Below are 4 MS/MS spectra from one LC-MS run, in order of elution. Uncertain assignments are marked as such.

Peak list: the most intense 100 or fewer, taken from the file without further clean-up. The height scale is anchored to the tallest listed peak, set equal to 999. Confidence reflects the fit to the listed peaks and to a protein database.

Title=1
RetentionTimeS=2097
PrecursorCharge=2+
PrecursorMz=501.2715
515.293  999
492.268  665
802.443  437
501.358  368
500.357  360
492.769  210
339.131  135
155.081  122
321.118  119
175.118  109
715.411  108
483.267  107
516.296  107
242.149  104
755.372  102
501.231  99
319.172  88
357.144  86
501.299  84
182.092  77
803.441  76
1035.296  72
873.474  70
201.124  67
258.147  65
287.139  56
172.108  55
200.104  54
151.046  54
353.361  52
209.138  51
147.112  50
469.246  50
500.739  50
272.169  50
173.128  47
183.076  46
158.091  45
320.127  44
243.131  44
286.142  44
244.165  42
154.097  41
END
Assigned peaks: y1 (175.118), y3 (319.172), y5 (515.293), y5++ (258.147), y7 (715.411), y8 (802.443), y9 (873.474), b2 (200.104), b3 (287.139), y1-NH3 (158.091), b2-H2O (182.092), b2-NH3 (183.076), b4-NH3 (357.144), b5-H2O (469.246), a2 (172.108), precursor-H2O++ (492.268), internal SI-CO (173.128), internal SI (201.124), precursor-H2O++ 13C (492.769), y5 13C (516.296), y8 13C (803.441)
ID: QASSIPVGSR 99%
Formula: C41H72N14O15; Monoisotopic mass: 1000.5302 Da; Protein: Tubulin-folding cofactor B (TBCB, Q99426)

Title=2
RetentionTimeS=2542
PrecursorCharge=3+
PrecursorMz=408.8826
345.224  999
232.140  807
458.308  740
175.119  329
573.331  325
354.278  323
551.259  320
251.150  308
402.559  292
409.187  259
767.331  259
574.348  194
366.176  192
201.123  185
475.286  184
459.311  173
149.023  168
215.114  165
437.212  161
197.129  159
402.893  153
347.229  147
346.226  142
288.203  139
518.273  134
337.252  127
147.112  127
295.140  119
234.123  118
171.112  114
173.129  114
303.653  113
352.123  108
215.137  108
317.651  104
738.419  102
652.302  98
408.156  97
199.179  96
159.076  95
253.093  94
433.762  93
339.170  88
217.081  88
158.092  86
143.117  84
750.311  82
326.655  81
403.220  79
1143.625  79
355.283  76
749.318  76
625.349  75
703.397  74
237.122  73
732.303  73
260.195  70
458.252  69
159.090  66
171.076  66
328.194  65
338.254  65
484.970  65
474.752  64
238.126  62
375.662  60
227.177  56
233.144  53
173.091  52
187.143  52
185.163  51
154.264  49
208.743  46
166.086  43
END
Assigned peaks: y1 (175.119), y2 (232.140), y3 (345.224), y4 (458.308), y5 (573.331), b2 (251.150), b3 (366.176), b4 (437.212), b5 (551.259), b6 (652.302), b6++ (326.655), b7 (767.331), y1-NH3 (158.092), y2-NH3 (215.114), y3-NH3 (328.194), b6-H2O++ (317.651), b7-H2O (749.318), b7-NH3 (750.311), internal IG-CO (143.117), internal IG (171.112), internal LI-CO (199.179), internal TD (217.081), internal LI (227.177), internal HD (253.093), y2 13C (233.144), y3 13C (346.226), y4 13C (459.311)
ID: LHDANTDLIGR 99%
Formula: C51H85N17O18; Monoisotopic mass: 1223.6258 Da; Protein: Monocarboxylate transporter 1 (SLC16A1, P53985)

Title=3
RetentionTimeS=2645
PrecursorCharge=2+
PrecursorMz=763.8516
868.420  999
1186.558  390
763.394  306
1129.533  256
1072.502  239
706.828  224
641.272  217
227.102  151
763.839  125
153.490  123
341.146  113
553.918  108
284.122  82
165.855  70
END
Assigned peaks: y9 (868.420), y11 (1072.502), y12 (1129.533), y13 (1186.558), y15++ (706.828), b4 (341.146), b8-H2O (641.272), internal PE (227.102), internal GPE (284.122)
ID: GGPEGGGFPNGAGPAER 90%
Formula: C64H95N21O23; Monoisotopic mass: 1525.6910 Da; Protein: Polyadenylate-binding protein-interacting protein 1 (PAIP1, Q9H074)

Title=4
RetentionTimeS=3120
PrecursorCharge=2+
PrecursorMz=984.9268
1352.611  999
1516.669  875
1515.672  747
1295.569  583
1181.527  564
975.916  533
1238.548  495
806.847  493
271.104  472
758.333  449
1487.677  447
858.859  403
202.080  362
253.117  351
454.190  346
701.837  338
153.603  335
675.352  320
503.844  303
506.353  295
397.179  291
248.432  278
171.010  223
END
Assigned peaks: y2 (253.117), y4 (397.179), y5 (454.190), b2 (202.080), b12 (1181.527), b13 (1238.548), b14 (1295.569), b15 (1352.611), b16 (1515.672), b16++ (758.333), b19++ (858.859), b3-H2O (271.104), b18-NH3++ (806.847), precursor-H2O++ (975.916), b16 13C (1516.669)
ID: SNSGPYR(me2)GGYGGGGGYGGSSF 35%

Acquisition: Sampled organism(s): Homo sapiens. The study asks whether N-terminal proteoforms (truncated or extended protein variants from the same gene) have interaction partners different from their canonical proteins. FLAG-tagged canonical (full-length) or N-terminal proteoform baits, or an eDHFR-FLAG control, were expressed in HEK293T cells and pulled down with anti-FLAG (AP-MS). This validated Virotrap interactome differences for three bait pairs (MAVS, PAIP1, EIF4A1). Digested with trypsin. The instrument in this experiment was Q Exactive HF; ions were fragmented by HCD.